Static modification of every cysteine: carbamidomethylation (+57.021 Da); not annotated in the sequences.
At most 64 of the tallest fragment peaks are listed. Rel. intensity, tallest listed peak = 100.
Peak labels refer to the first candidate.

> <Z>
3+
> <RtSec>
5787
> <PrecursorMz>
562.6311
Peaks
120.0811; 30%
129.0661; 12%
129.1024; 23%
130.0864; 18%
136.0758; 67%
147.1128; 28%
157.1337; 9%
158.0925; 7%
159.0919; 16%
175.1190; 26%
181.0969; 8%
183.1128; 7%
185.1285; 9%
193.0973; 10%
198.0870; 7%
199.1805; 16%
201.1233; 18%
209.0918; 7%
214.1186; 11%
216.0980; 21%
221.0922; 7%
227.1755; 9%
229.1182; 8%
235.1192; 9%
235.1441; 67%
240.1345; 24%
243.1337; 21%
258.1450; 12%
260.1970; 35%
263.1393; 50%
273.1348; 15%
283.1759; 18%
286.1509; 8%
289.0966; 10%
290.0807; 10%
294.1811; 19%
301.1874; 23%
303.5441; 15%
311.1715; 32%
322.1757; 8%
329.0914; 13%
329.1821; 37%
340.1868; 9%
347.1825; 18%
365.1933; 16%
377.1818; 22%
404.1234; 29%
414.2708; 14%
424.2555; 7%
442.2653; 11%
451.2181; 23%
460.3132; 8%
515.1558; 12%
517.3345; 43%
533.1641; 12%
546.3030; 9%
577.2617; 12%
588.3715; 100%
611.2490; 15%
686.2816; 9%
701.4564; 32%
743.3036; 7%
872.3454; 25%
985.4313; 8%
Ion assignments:
129.1024  y1-H2O
130.0864  y1-NH3
147.1128  y1
198.0870  AGS-H2O internal
209.0918  b2-H2O
216.0980  AGS internal
240.1345  GSL-H2O internal
258.1450  GSL internal
260.1970  y2
289.0966  CGA internal
322.1757  b3-H2O
329.1821  IAGS internal
340.1868  b3
404.1234  CGAD internal
451.2181  b4-H2O
460.3132  y4
517.3345  y5
588.3715  y6
611.2490  b5-H2O
686.2816  b6
701.4564  y7
872.3454  b8
985.4313  b9
What it could be:
- EPIECGADLIAGSLIK: 99%
Modified residues: only the fixed ones; Molecular formula: C73H124N18O25S; Mass error: +0.5 ppm; Intensity explained: 43%; Backbone bonds with an ion: 9 of 15; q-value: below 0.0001; Precursor neutral mass: 1684.871 Da; Residues whose order the peaks leave open: E1-I3, E4-G6, A7-D8, S13-L14

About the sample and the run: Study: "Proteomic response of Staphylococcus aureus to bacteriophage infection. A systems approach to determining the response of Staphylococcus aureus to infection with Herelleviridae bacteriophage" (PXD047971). Taxonomy: Staphylococcus aureus. Digestion of the proteins employed trypsin. MS/MS acquired on Q Exactive HF.